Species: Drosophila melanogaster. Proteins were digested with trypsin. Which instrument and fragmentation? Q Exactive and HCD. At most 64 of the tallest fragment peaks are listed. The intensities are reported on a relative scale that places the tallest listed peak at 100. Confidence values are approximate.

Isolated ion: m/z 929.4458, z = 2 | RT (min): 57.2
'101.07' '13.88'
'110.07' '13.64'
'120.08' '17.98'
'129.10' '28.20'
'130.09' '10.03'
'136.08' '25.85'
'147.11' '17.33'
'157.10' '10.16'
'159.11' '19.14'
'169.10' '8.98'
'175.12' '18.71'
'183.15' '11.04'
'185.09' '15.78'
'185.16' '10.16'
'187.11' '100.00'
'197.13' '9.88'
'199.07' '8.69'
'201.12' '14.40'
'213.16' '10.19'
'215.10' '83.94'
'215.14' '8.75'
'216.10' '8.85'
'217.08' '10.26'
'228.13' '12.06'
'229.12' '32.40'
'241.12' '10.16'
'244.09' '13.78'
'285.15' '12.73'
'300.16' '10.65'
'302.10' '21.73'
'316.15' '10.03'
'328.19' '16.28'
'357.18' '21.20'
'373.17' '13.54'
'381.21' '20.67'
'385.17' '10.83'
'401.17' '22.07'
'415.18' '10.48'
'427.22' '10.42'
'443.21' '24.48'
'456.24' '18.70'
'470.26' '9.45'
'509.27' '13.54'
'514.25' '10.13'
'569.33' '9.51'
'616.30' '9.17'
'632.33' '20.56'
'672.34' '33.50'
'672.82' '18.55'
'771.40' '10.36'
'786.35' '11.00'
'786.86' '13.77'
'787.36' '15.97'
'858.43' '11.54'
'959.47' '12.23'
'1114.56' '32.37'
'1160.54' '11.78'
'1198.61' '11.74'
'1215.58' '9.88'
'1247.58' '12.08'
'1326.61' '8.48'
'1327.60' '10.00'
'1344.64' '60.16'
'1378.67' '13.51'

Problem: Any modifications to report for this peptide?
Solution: No modification to report.

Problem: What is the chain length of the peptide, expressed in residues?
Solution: It has 17 residues.

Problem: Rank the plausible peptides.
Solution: {"DVIDAPSSNTSVYQSFK": "confident"}

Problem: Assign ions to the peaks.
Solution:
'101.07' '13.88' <imm Q>
'110.07' '13.64' <?>
'120.08' '17.98' <imm F>
'129.10' '28.20' <y1-H2O>
'130.09' '10.03' <y1-NH3>
'136.08' '25.85' <imm Y>
'147.11' '17.33' <y1>
'157.10' '10.16' <int PS-CO>
'159.11' '19.14' <?>
'169.10' '8.98' <int AP>
'175.12' '18.71' <?>
'183.15' '11.04' <?>
'185.09' '15.78' <int PS>
'185.16' '10.16' <int VI-CO>
'187.11' '100.00' <a2>
'197.13' '9.88' <?>
'199.07' '8.69' <?>
'201.12' '14.40' <int ID-CO>
'213.16' '10.19' <int VI>
'215.10' '83.94' <b2>
'215.14' '8.75' <?>
'216.10' '8.85' <?>
'217.08' '10.26' <?>
'228.13' '12.06' <?>
'229.12' '32.40' <int ID>
'241.12' '10.16' <?>
'244.09' '13.78' <?>
'285.15' '12.73' <?>
'300.16' '10.65' <int IDA>
'302.10' '21.73' <?>
'316.15' '10.03' <?>
'328.19' '16.28' <b3>
'357.18' '21.20' <?>
'373.17' '13.54' <?>
'381.21' '20.67' <y3>
'385.17' '10.83' <?>
'401.17' '22.07' <?>
'415.18' '10.48' <?>
'427.22' '10.42' <?>
'443.21' '24.48' <b4>
'456.24' '18.70' <?>
'470.26' '9.45' <?>
'509.27' '13.54' <y4>
'514.25' '10.13' <b5>
'569.33' '9.51' <?>
'616.30' '9.17' <?>
'632.33' '20.56' <?>
'672.34' '33.50' <y5>
'672.82' '18.55' <y12^2+>
'771.40' '10.36' <y6>
'786.35' '11.00' <?>
'786.86' '13.77' <?>
'787.36' '15.97' <?>
'858.43' '11.54' <y7>
'959.47' '12.23' <y8>
'1114.56' '32.37' <?>
'1160.54' '11.78' <y10>
'1198.61' '11.74' <?>
'1215.58' '9.88' <?>
'1247.58' '12.08' <y11>
'1326.61' '8.48' <y12-H2O>
'1327.60' '10.00' <y12-NH3>
'1344.64' '60.16' <y12>
'1378.67' '13.51' <?>

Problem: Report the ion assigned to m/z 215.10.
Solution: m/z 215.10 is assigned as b2, that is, the first 2 residues (DV), charge 1+.

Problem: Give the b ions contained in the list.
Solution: b2, b3, b4 and b5.

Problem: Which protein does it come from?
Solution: RB1-inducible coiled-coil protein 1 (CG1347-RB, B6IDM3), residues 1109 to 1125 (not unique: other genes encoding it, 2).

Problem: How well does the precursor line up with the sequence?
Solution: The calculated value is m/z 929.4469, and the resulting error is -1.2 ppm.